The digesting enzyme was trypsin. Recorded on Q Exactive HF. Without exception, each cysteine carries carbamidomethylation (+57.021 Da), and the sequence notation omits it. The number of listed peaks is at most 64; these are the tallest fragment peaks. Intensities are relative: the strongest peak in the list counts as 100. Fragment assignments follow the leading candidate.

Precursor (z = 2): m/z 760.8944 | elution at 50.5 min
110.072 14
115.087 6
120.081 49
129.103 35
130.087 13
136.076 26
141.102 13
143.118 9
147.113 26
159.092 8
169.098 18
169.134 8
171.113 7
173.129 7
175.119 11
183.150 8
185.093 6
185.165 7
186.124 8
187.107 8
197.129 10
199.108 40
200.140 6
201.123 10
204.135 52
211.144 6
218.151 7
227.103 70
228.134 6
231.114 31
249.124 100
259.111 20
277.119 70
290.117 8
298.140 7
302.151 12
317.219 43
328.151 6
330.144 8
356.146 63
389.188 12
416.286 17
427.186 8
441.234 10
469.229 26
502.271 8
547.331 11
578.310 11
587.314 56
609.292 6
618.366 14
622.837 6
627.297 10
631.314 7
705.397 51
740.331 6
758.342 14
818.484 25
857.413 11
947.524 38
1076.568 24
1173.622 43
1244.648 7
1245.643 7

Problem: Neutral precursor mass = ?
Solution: The expression (m/z − 1.00728) × 2 evaluates to 1519.774 Da.

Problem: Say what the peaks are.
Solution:
- 147.113: y1
- 204.135: y2
- 317.219: y3
- 416.286: y4
- 547.331: y5
- 618.366: y6
- 705.397: y7
- 818.484: y8
- 947.524: y9
- 1076.568: y10
- 1173.622: y11
- 587.314: y11^2+
- 1244.648: y12
- 622.837: y12^2+
- 277.119: b2
- 129.103: y1-18
- 130.087: y1-17
- 186.124: y2-18
- 187.107: y2-17
- 578.310: y11-18^2+
- 259.111: b2-18
- 330.144: b3-18
- 249.124: a2
- 141.102: internal AP-28
- 143.118: internal LG-28
- 169.098: internal AP
- 171.113: internal LG
- 173.129: internal IS-28
- 199.108: internal PE-28
- 201.123: internal IS
- 227.103: internal PE
- 290.117: internal SAM
- 298.140: internal APE
- 356.146: internal PEE
- 389.188: internal SAMV
- 427.186: internal APEE
- 469.229: internal PEEI
- 627.297: internal PEEISA
- 120.081: imm(F)
- 1245.643: y12 M+1

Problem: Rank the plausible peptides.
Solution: EFAPEEISAMVLGK
How sure: 99%

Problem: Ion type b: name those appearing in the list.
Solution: b2.